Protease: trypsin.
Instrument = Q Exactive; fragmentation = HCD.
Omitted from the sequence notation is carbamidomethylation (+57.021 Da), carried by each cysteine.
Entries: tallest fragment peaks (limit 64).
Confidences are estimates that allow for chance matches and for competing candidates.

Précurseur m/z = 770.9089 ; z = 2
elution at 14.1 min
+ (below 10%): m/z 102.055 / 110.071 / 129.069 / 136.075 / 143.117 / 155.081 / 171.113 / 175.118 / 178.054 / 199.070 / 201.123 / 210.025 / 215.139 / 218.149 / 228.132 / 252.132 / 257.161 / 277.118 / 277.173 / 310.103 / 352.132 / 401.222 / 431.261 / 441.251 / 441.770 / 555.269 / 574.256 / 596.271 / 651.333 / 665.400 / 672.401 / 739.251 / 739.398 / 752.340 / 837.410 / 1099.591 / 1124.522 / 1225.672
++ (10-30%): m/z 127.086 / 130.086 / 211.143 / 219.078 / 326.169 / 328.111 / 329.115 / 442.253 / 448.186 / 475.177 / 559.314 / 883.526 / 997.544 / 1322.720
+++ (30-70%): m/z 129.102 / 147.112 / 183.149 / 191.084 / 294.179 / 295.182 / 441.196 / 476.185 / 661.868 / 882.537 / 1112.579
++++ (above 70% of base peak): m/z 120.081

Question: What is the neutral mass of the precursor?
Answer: Take the m/z, subtract 1.00728, multiply what remains by 2, and you get 1539.803 Da.

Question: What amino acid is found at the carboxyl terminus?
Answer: Lysine, i.e. K.

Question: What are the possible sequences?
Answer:
- M(ox)APIDDPIIQNVAK - 99%

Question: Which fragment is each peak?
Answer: 882.537 is y8, 191.084 is a2, 441.196 is int. PIDD, 129.102 is y1-H2O, 147.112 is y1, 1112.579 is y10, 661.868 is y12^2, 326.169 is int. PID, 1322.720 is y12, 219.078 is b2, 130.086 is y1-NH3, 328.111 is int. DDP, 559.314 is y5, 218.149 is y2, 1225.672 is y11, 201.123 is y2-NH3, 672.401 is y6, 665.400 is int. PIIQNV, 252.132 is b3-CH4SO, 651.333 is int. PIDDPI, 155.081 is b2-CH4SO, 431.261 is y4, 441.770 is y8^2